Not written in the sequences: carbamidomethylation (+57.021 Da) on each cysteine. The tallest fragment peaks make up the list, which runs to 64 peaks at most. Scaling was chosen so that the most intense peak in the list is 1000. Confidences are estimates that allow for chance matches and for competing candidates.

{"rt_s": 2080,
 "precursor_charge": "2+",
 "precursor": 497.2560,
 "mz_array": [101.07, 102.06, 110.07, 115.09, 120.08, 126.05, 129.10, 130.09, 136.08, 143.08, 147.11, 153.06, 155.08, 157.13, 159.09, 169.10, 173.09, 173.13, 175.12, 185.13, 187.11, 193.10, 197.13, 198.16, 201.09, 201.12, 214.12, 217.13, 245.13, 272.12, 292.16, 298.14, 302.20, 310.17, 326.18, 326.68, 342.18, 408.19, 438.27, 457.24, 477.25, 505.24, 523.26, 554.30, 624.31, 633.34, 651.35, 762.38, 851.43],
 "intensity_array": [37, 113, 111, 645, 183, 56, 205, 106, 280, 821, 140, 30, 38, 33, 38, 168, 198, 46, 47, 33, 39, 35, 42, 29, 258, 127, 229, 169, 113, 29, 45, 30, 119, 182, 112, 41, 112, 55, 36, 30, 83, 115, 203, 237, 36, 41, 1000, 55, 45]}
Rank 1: AAAEPPFYK
Match probability: 0.99
Chemical formula: C48H68N10O13 | Calculated mass: 992.4967 Da | Cleavages seen: 7 of 8 | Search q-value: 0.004 | Protein: Insulin receptor substrate 4 (IRS4, O14654) | Position in protein: 224-232 | Taxon: Homo sapiens | Order not shown by the fragments: none
Assignments: 102.06: Imm-E; 115.09: a2; 120.08: Imm-F; 129.10: y1-H2O; 130.09: y1-NH3; 136.08: Imm-Y; 143.08: b2; 147.11: y1; 173.09: internal AE-CO; 201.09: internal AE; 214.12: b3; 217.13: internal PF-CO; 245.13: internal PF; 272.12: internal AAE; 292.16: y2-H2O; 298.14: internal AEP; 310.17: y2; 326.18: y5++; 342.18: internal PPF; 408.19: internal PFY; 457.24: y3; 505.24: internal PPFY; 554.30: y4; 651.35: y5; 762.38: y6-H2O; 851.43: y7

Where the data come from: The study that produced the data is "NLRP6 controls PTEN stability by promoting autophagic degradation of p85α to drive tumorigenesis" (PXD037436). Organism of origin: Homo sapiens. Sample details: treatment: Flag-p85α plasmid transfection; extract: anti-Flag immunoprecipitation, SDS-PAGE in-gel digest. Enzymatic digestion was performed using trypsin. Instrument: Q Exactive; fragmentation: HCD.